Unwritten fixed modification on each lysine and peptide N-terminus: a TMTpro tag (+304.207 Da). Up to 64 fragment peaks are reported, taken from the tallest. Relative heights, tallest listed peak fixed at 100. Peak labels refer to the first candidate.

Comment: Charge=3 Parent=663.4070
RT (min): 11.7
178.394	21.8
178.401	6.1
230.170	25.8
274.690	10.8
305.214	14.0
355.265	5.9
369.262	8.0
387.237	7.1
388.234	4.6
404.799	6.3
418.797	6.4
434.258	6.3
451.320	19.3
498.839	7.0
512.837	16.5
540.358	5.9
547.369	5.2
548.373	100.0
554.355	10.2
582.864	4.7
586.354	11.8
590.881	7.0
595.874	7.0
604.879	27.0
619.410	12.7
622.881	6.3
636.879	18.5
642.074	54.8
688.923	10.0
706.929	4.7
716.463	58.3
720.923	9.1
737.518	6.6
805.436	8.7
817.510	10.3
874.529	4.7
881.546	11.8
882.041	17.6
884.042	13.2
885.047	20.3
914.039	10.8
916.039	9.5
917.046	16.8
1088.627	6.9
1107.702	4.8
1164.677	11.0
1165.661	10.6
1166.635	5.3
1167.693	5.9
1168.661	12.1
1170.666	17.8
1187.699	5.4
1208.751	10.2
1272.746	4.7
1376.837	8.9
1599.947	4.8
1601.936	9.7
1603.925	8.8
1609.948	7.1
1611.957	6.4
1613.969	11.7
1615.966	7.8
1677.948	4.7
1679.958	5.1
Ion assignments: y1 +K at 451.320, y2 +P at 548.373, y2++ at 274.690, y3 +A at 619.410, y4 +P at 716.463, y5 +T at 817.510, b1 +K at 737.518, b1++ at 369.262, b2++ +V at 418.797, b4++ +TS at 512.837, b5++ +M[+15.9949] at 586.354, b6 +T at 1272.746, b6++ at 636.879, b8++ +PA at 720.923, y8-CH4SO at 1088.627, y9-CH4SO at 1187.699, b5-CH4SO at 1107.702, b6-CH4SO at 1208.751, b8-CH4SO at 1376.837, parent-CH4SO+++ at 642.074, cleaved tag at 305.214
Leading candidate: KVTSM[+15.9949]TPAPK, 99%
Molecular formula: C70[13C]21H157N15[15N]6O24S
Monoisotopic mass: 1987.1958 Da
Intensity explained: 49%
Backbone bonds with an ion: 8 of 9
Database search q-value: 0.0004
Protein match: Large ribosomal subunit protein eL36A (RPL36A, P05745)
Measured neutral mass: 1987.199 Da
Order taken from the database: T3-S4

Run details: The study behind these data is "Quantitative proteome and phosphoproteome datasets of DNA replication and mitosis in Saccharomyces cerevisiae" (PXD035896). The sample was taken from Saccharomyces cerevisiae. Experimental condition: strain: W303; material: cells; genotype: wild type; medium: YEPD (yeast extract, peptone, glucose); method: TMT isobaric labelling. Digestion enzyme: trypsin. MS/MS fragmentation: HCD.